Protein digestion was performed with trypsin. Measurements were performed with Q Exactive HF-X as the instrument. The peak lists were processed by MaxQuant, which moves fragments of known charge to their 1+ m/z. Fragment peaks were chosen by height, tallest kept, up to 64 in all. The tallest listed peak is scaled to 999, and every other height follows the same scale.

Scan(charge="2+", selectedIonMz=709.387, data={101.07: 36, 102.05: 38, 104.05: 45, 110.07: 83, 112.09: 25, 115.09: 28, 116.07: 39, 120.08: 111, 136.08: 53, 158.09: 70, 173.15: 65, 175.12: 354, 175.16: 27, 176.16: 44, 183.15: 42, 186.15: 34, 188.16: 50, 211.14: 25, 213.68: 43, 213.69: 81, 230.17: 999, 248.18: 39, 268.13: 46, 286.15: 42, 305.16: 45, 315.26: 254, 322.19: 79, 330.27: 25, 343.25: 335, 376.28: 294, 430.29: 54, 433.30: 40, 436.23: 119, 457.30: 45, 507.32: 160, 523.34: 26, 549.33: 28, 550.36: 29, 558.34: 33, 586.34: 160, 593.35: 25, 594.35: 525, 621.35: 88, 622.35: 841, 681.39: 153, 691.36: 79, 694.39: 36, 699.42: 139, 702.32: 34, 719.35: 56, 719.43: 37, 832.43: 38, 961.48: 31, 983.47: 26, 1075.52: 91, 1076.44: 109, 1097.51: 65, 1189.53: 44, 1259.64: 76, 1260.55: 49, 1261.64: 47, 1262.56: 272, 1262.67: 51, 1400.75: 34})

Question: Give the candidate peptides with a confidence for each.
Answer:
* [TMT6plex]-INELPSTMQR [0.99]

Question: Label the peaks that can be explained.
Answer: {"y1+": 175.12, "y6+": 719.35, "y7+": 832.43, "y8+": 961.48, "y9+": 1075.52, "b1+": 343.25, "b2+": 457.30, "b3+": 586.34, "b4+": 699.42, "y1-NH3+": 158.09, "y2-NH3+": 286.15, "y6-NH3+": 702.32, "a1+": 315.26, "a3+": 558.34, "imm. Q": 101.07, "imm. E": 102.05, "imm. M": 104.05, "imm. R-NH3": 112.09, "whole tag": 230.17}

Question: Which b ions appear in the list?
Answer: b1, b2, b3 and b4.

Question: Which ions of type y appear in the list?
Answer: y1, y6, y7, y8 and y9.

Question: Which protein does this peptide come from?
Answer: Protein numb homolog (NUMB, P49757), residues 298 to 307.

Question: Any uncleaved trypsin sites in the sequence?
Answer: No.